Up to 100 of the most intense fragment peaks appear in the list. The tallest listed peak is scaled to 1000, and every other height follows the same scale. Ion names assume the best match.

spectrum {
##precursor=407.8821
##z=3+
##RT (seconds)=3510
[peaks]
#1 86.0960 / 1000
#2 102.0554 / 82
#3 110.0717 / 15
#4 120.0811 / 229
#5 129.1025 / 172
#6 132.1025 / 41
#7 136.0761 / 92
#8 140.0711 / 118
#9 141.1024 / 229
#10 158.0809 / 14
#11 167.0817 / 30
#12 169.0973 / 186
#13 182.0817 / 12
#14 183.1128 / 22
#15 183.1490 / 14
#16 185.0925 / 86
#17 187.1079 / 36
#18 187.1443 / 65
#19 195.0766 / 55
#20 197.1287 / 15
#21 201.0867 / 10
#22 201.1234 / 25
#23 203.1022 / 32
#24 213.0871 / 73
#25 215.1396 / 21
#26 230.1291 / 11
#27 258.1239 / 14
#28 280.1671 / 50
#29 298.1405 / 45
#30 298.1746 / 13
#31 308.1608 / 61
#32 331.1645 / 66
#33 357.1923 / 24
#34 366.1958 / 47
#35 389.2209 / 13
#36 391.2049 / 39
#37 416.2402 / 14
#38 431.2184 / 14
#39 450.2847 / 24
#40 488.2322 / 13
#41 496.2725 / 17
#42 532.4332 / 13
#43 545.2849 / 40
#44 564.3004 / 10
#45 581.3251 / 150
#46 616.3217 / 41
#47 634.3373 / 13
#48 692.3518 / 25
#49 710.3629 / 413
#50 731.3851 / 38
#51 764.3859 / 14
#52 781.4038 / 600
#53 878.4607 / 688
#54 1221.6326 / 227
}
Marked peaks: y3 at 450.2847, y4 at 581.3251, y5 at 710.3629, y6 at 781.4038, y6++ at 391.2049, y7 at 878.4607, y8++ at 496.2725, y4-NH3 at 564.3004, y5-H2O at 692.3518, y6-NH3 at 764.3859, y7-NH3++ at 431.2184, b2-H2O at 213.0871, a1 at 102.0554, a2 at 203.1022, prec at 1221.6326, internal PA-CO at 141.1024, internal PA at 169.0973, internal TL-CO at 187.1443, internal TL-H2O at 197.1287, internal AE at 201.0867, internal TL at 215.1396, internal PAE at 298.1405, internal AEMR at 488.2322, internal EMRK at 545.2849, imm(L/I) at 86.0960, imm(F) at 120.0811
Putative peptide: ETLPAEMRKF, firm
Modifications: none; Chemical formula: C54H88N14O16S; Theoretical neutral mass: 1220.6223 Da; Precursor mass error: +1.7 ppm; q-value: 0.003; Source protein: Inositol hexakisphosphate kinase 2 (IP6K2, Q9UHH9); Location: 53-62; Organism: Homo sapiens; Observed mass: 1220.624 Da

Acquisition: Origin (species): Homo sapiens. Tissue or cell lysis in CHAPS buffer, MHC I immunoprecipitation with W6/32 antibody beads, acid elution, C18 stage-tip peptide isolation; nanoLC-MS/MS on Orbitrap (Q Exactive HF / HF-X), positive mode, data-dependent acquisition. Conditions of this sample: extract: MHC class I immunoprecipitated peptides. Take into account that no protease digestion was applied to these peptides.